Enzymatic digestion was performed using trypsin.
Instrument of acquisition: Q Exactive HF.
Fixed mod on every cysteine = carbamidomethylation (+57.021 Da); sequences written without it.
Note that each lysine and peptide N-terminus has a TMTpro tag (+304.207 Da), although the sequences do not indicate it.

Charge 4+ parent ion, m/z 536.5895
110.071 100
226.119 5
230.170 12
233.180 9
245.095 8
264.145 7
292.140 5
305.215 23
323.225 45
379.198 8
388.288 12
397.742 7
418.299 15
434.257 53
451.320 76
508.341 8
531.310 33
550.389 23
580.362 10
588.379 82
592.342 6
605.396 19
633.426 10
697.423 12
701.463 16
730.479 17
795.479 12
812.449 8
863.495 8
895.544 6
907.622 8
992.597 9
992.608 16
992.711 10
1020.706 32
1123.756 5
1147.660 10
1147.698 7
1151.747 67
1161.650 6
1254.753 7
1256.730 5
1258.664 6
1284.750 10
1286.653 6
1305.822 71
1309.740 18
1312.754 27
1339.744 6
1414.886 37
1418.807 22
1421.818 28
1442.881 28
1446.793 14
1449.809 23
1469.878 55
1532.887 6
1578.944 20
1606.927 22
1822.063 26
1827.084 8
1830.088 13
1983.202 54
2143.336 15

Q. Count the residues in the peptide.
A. Number of residues: 11.

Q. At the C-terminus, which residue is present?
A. K, lysine.

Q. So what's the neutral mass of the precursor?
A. It comes to 2142.329 Da, via (m/z − 1.00728) × 4.

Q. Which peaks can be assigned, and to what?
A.
451.320 y_1
588.379 y_2
701.463 y_3
895.544 y_5
992.597 y_6
907.622 b_3
1020.706 b_4
1151.747 b_5
1305.822 b_7
1442.881 b_8
992.711 a_4
1123.756 a_5
1414.886 a_8
2143.336 precursor
292.140 PGH internal
110.071 immonium H
305.215 intact tag

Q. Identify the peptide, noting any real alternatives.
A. KIGIMPGHIHK
P(correct): 98%

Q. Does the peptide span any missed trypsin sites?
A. Cleavage did not occur after K1; the total is 1.

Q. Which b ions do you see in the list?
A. b3, b4, b5, b7 and b8.